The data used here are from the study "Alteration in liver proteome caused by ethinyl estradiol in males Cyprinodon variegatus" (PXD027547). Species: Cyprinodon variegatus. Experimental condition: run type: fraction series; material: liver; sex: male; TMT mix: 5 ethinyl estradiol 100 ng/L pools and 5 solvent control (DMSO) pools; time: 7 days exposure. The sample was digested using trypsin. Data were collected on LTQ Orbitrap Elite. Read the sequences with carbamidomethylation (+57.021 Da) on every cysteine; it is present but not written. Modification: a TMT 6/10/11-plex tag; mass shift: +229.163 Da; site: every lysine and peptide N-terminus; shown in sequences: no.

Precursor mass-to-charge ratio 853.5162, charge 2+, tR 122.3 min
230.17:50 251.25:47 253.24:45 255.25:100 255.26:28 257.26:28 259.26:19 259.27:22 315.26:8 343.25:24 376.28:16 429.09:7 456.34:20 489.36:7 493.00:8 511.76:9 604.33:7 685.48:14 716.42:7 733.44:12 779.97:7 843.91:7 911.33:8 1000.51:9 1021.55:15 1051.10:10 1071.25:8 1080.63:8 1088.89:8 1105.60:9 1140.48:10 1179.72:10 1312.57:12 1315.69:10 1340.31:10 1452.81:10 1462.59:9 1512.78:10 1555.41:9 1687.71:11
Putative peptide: LLYNSSNPVLK 0.99
Mods: only the fixed ones
Elemental formula: C73[13C]8H134N16[15N]2O21
Theoretical neutral mass: 1705.0180 Da
Precursor mass error: -0.1 ppm
Share of listed intensity explained: 26%
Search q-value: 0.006
Organism: Cyprinodon variegatus
Marked peaks:
cleaved tag: 230.17
b1: 343.25
b2: 456.34
y1: 376.28
b7: 1021.55
y4: 685.48
b4: 733.44
a1: 315.26
b4-NH3: 716.42
y2: 489.36